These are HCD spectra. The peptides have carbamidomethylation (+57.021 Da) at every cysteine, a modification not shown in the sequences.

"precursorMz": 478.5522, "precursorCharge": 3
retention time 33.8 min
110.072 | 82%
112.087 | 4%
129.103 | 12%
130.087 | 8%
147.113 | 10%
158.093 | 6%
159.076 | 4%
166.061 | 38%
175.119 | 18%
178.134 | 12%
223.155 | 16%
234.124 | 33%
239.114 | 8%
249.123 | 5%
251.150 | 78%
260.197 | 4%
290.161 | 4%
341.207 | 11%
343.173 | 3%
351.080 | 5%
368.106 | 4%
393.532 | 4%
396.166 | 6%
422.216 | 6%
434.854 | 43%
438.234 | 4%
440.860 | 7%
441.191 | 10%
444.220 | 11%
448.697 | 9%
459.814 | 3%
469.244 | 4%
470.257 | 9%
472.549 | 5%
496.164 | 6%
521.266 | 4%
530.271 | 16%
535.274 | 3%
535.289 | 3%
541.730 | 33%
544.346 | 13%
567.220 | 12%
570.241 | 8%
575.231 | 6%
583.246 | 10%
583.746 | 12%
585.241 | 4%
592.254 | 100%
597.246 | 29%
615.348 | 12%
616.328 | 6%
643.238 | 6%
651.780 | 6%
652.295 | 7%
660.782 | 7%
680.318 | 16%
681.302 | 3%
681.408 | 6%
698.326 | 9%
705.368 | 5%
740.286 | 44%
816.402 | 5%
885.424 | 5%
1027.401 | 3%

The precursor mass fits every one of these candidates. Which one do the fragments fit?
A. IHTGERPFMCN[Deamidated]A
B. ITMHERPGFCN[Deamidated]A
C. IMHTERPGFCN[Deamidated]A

Chosen: A (IHTGERPFMCN[Deamidated]A). Matched b and y ions stand at 7 for A, 2 for B and 2 for C.

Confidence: strong
What each peak is: imm H 110.07, imm R-NH3 112.09, internal TG 159.08, a2+ 223.16, b2+ 251.15, y11+++ 440.86, y11+++ isotope 441.19, y7++ 448.70, parent-H2O+++ 472.55, y4+ 496.16, b9++ 535.27, y9++ 541.73, y10-H2O++ 583.25, y10-NH3++ 583.75, y10++ 592.25, y5+ 643.24, y11-H2O++ 651.78, y11++ 660.78, y6+ 740.29